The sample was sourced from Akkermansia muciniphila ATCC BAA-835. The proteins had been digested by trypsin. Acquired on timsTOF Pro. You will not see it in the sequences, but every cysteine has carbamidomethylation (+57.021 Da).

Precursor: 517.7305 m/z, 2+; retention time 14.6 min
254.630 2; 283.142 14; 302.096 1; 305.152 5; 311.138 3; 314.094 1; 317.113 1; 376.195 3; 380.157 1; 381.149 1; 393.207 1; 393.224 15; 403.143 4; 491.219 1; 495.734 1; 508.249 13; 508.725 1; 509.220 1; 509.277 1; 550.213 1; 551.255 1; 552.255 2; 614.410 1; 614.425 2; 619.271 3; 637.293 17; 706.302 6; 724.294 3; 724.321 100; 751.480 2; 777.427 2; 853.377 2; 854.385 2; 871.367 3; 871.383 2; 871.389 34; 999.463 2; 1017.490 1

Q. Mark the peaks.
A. y3 393.224 | y4 508.249 | y4^2 254.630 | y5 637.293 | y6 724.321 | y7 871.389 | b2 311.138 | y3-17 376.195 | y4-17 491.219 | y6-18 706.302 | y7-18 853.377 | b3-18 380.157 | a2 283.142 | precursor-18^2 508.725 | precursor-17^2 509.220 | internal SEDA 403.143

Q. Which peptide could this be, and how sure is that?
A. YFSEDAFR (99%)

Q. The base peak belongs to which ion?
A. m/z 724.321 is assigned as y6, that is, the last 6 residues (SEDAFR), charge 1+.

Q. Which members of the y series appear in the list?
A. y3, y4, y5, y6 and y7.

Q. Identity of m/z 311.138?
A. At m/z 311.138 the ion is b2, which denotes the first 2 residues (YF), charge 1+.

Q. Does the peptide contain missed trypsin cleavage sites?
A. None were missed.